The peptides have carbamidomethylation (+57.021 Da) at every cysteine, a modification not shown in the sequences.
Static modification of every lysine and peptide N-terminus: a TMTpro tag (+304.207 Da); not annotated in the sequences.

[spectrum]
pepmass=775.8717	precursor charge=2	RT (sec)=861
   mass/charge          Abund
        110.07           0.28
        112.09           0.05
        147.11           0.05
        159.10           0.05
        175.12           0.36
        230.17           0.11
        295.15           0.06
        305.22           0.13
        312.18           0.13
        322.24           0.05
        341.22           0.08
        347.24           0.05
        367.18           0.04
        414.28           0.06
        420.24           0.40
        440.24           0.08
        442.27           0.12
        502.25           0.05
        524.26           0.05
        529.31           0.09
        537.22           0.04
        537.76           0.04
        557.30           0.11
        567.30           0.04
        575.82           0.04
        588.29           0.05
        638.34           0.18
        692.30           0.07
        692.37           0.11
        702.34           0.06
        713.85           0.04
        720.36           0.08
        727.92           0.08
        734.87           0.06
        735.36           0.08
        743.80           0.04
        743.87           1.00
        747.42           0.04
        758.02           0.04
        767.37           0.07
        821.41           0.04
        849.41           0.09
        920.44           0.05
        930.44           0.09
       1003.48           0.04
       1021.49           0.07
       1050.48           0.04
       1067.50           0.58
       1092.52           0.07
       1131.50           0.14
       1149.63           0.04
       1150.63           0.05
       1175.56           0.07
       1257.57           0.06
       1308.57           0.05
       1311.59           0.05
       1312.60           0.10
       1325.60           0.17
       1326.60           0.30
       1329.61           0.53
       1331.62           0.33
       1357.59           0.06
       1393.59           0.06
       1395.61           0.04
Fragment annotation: [(110.07, "immonium H"), (112.09, "immonium R-NH3"), (175.12, "y1+"), (295.15, "y2-NH3+"), (305.22, "tag ion"), (312.18, "y2+"), (420.24, "b1+"), (502.25, "b6-H2O++"), (529.31, "a2+"), (537.76, "b7-H2O++"), (557.30, "b2+"), (567.30, "y5-CH4SO+"), (638.34, "y6-CH4SO+"), (692.37, "a3+"), (702.34, "y6+"), (720.36, "b3+"), (743.87, "p-CH4SO++"), (767.37, "y7-CH4SO+"), (821.41, "a4+"), (849.41, "b4+"), (920.44, "b5+"), (930.44, "y8-CH4SO+"), (1003.48, "b6-H2O+"), (1021.49, "b6+"), (1067.50, "y9-CH4SO+"), (1092.52, "b7+"), (1131.50, "y9+"), (1175.56, "b8-CH4SO+")]
Rank 1: DHYEATAM(+15.99)HR
Match confidence: 0.99
Modified residues: oxidation on M8
Molecular formula: C59[13C]7H100N18[15N]2O21S
Calculated monoisotopic mass: 1549.7268 Da
Explained intensity: 58%
Bonds covered: 9 of 9
Taxon: Homo sapiens
Residues the ladder does not order: none

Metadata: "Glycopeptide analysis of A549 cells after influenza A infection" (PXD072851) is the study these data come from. Conditions of this sample: organism: Homo sapiens; influenza A virus; strain: A549; material: cells; fraction: F14. Protease used: trypsin. MS/MS fragmentation: HCD.